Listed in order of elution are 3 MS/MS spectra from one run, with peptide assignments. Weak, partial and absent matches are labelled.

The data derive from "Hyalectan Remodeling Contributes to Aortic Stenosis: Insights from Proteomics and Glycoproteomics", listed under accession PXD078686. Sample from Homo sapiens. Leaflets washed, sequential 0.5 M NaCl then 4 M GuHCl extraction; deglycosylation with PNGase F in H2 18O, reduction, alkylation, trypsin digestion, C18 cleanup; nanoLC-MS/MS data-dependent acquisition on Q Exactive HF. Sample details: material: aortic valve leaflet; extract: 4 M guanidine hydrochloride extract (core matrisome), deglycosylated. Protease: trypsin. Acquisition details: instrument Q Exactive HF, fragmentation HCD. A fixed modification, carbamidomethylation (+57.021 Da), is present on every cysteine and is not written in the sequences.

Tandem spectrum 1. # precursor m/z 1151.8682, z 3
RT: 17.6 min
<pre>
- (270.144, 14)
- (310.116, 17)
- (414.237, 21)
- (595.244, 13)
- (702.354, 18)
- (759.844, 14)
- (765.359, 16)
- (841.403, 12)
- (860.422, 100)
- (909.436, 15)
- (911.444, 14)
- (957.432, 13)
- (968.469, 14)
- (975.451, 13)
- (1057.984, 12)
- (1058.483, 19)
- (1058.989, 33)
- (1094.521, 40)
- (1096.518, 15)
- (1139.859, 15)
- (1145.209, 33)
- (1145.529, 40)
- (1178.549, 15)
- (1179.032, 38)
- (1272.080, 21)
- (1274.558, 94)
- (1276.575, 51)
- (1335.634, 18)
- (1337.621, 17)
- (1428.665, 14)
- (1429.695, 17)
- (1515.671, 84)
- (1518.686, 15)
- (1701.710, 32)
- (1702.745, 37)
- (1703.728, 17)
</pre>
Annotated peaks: no ion series assigned
Proposed peptide: no confident match
Precursor neutral mass: 3452.583 Da

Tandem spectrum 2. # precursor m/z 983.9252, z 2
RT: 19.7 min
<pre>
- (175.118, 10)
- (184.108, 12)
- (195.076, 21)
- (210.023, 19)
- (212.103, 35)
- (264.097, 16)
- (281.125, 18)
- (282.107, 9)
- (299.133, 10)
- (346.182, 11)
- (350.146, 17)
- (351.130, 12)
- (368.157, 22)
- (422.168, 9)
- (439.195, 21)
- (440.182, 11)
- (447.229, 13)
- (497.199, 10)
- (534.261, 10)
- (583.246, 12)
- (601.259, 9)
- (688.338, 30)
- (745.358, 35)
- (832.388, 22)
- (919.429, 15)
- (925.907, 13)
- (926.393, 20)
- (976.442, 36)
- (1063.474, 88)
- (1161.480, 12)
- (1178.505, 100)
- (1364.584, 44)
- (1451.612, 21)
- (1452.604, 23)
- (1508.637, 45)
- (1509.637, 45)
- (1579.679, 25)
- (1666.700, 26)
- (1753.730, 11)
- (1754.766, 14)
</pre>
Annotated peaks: no ion series assigned
Proposed peptide: no peptide assigned
Precursor neutral mass: 1965.836 Da

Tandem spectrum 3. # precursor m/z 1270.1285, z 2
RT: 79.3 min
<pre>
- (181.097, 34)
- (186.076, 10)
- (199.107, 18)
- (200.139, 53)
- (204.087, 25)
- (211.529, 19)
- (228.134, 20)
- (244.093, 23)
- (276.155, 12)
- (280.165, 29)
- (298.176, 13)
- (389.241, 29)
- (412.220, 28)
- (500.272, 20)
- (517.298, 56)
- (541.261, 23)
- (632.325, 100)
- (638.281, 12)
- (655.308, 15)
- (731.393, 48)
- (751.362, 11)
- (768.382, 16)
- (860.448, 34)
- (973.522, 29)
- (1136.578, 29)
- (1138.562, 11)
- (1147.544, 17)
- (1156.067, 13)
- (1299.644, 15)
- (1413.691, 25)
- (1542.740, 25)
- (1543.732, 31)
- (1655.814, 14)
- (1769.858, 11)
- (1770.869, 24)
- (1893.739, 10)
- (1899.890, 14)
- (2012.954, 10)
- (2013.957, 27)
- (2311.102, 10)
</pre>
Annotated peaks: no ion series assigned
Proposed peptide: no reliable match
Precursor neutral mass: 2538.242 Da